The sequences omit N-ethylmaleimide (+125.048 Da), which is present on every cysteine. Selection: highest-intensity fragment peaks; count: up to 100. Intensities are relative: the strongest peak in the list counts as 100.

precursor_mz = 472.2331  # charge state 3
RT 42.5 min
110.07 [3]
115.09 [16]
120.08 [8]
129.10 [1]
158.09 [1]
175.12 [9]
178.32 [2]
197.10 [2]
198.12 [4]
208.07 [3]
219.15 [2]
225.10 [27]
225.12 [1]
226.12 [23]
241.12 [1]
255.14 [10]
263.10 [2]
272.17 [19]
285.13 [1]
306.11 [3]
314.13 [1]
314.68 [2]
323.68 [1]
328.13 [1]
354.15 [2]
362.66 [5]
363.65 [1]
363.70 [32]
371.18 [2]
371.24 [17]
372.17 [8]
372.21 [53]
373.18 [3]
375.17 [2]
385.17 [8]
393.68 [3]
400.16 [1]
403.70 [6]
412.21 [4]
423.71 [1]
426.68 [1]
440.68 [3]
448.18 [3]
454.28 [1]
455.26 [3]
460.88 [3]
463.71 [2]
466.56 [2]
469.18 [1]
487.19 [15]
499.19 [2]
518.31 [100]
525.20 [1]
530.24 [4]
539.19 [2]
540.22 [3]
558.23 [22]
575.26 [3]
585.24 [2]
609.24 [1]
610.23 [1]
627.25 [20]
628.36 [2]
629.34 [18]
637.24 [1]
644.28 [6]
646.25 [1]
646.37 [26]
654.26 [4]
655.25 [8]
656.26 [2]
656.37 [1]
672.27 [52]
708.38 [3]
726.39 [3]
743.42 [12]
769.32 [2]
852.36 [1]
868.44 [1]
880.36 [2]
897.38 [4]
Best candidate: SHFDANPQFVPR (confident)
Modifications: none | Formula: C64H91N19O18 | Calculated mass: 1413.6789 Da | Error: -1.0 ppm | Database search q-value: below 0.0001 | Neutral mass: 1413.677 Da | Termini: one end was not made by the enzyme
Assignments: 175.12 = y1 | 272.17 = y2 | 371.24 = y3 | 518.31 = y4 | 646.37 = y5 | 323.68 = y5(2+) | 743.42 = y6 | 372.21 = y6(2+) | 225.10 = b2 | 372.17 = b3 | 487.19 = b4 | 558.23 = b5 | 672.27 = b6 | 769.32 = b7 | 385.17 = b7(2+) | 897.38 = b8 | 158.09 = y1-NH3 | 255.14 = y2-NH3 | 629.34 = y5-NH3 | 726.39 = y6-NH3 | 363.70 = y6-NH3(2+) | 354.15 = b3-H2O | 469.18 = b4-H2O | 540.22 = b5-H2O | 654.26 = b6-H2O | 655.25 = b6-NH3 | 328.13 = b6-NH3(2+) | 880.36 = b8-NH3 | 440.68 = b8-NH3(2+) | 197.10 = a2 | 530.24 = a5 | 644.28 = a6 | 466.56 = prec-NH3(3+) | 198.12 = internal-PQ-CO | 226.12 = internal-PQ | 263.10 = internal-FD | 285.13 = internal-HF | 373.18 = internal-PQF | 400.16 = internal-HFD | 448.18 = internal-FDAN | 110.07 = imm(H) | 120.08 = imm(F)

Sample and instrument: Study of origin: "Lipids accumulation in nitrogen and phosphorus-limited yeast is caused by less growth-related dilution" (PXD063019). Organisms in this study: Yarrowia lipolytica and Rhodotorula toruloides. Recorded for this sample: strain: IFO0880; material: cells; method: label-free data-dependent acquisition, Orbitrap Fusion Lumos. Cleaved with trypsin. Fragment ions were generated by HCD.